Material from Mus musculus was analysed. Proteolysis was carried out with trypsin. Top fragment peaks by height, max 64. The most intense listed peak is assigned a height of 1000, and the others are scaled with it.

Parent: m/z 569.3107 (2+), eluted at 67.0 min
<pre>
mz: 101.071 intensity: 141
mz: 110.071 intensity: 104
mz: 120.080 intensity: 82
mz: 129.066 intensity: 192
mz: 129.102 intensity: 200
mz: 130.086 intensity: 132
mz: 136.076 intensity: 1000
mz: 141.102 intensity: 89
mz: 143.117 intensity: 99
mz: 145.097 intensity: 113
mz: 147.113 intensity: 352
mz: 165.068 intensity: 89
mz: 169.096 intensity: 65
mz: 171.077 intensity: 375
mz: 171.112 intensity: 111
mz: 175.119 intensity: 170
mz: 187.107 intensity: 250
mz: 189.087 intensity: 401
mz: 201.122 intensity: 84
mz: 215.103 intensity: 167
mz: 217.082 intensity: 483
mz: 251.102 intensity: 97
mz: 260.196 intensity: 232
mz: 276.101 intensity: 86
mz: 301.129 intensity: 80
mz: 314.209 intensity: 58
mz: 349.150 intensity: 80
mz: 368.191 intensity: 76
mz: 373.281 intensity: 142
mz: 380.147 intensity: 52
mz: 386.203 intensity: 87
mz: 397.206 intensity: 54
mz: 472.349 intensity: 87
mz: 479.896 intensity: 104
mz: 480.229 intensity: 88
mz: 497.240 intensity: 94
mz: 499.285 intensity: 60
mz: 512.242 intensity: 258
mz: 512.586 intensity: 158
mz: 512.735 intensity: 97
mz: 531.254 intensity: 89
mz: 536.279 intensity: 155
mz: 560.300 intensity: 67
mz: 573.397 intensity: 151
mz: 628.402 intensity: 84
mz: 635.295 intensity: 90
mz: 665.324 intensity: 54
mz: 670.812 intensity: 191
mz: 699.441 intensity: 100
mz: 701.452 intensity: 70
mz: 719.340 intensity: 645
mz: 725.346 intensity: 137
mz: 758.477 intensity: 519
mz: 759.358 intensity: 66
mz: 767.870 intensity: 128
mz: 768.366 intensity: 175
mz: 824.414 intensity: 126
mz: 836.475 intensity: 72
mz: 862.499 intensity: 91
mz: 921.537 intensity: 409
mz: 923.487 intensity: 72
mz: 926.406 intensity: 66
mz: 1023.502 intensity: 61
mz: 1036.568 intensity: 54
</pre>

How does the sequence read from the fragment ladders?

The precursor has m/z 569.3107 and charge 2+, which gives a neutral mass of 1136.607 Da.

The y-ion series, read from the C-terminus, with a start of 19.018 (water plus a proton):
y1 147.113: +128.095 = K
y2 260.196: +113.083 = L/I
y3 373.281: +113.085 = L/I
y4 472.349: +99.068 = V
y5 573.397: +101.048 = T
y6 701.452: +128.055 = Q
y7 758.477: +57.025 = G
y8 921.537: +163.060 = Y
y9 1036.568: +115.031 = D
Beyond the last y ion, up to the whole peptide (MH+): 101.05 = T

Beginning at a proton (1.007), read the b ions from the N-terminus:
b2 217.082: +216.075 = a mass that would fit D + T, or E + S
b3 380.147: +163.065 = Y

The matched peptide is TDYGQTVIIK, calculated mass 1136.608 Da. Caveat: nothing in these steps tells L from I.

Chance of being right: 0.99
Explained peaks: 136.076 is imm(Y), 758.477 is y7, 217.082 is b2, 921.537 is y8, 189.087 is a2, 147.113 is y1, 260.196 is y2, 129.102 is y1-H2O, 573.397 is y5, 373.281 is y3, 101.071 is imm(Q), 130.086 is y1-NH3, 386.203 is internal GQTV, 472.349 is y4, 201.122 is internal TV, 349.150 is internal YGQ, 701.452 is y6, 560.300 is precursor-H2O 2+, 314.209 is internal TVI, 1036.568 is y9, 380.147 is b3
Likely co-fragmented peptide: DVVVNVDYSK, charge 2, m/z 569.29; its peaks: 215.103 is b2, 397.206 is y3, 725.346 is y6, 824.414 is y7, 923.487 is y8